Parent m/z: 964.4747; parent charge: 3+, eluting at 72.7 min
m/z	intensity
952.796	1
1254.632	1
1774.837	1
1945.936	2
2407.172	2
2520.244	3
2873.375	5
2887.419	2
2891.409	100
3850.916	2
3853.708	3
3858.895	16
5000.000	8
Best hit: GAGWLFGEKPTSQFMHNNQLSLIC[Carbamidomethyl]R 60%
Precursor neutral mass: 2890.402 Da
Peak assignments: 1254.632 y10 | 1774.837 b16 | 1945.936 y16 | 2407.172 y20 | 2520.244 y21 | 2891.409 parent

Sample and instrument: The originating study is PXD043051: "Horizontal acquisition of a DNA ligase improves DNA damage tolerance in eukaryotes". The biological material was derived from Adineta vaga. Experimental condition: material: whole animal soluble protein extract. Protein digestion was performed with trypsin. Instrument | timsTOF Pro.